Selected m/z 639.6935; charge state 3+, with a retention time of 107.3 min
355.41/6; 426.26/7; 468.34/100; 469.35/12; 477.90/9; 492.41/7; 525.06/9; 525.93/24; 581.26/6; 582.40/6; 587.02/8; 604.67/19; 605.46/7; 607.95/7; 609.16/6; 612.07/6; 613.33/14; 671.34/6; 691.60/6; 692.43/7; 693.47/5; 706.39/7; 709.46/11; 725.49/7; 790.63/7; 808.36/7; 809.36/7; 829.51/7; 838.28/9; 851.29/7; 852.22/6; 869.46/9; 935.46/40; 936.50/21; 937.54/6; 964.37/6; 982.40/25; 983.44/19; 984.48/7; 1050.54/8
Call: FLLHQETLPEQLLAEK[Label:13C(6)15N(2)] (high)
Chemical formula: C82[13C]6H141N19[15N]2O26 | Mass error: +4.6 ppm | Matched intensity: 57% | Cleavages seen: 6 of 15 | Protein's organism: Homo sapiens | Observed mass: 1916.059 Da | Order not fixed by the main ion series: F1-T7, L13-K16
Fragment assignments: 581.26 y5, 709.46 y6, 838.28 y7, 935.46 y8, 525.06 y9++, 869.46 b7, 982.40 b8, 604.67 b10++, 725.49 b12++, 692.43 y6-NH3, 468.34 y4 or y8++, 936.50 y8 iso1, 983.44 b8 iso1

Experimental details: Source organism: Homo sapiens. SILAC-labelled (light/medium/heavy) RPE-1 cells lysed in NP40 buffer; GFP nanotrap immunoisolation; pooled beads eluted in LDS buffer; SDS-PAGE separation; LC-MS/MS on LTQ Orbitrap Velos. Conditions of this sample: strain: RPE-1; material: cell lysate; extract: GFP nanotrap immunoprecipitation; silac channels: GFP (light), GFP-SNX3 (medium), GFP-SNX12 (heavy). Enzymatic digestion was performed using trypsin. Mass spectrometer: LTQ Orbitrap Velos. Fragmentation method: CID. The fragment scans are low resolution (about ±0.5 m/z).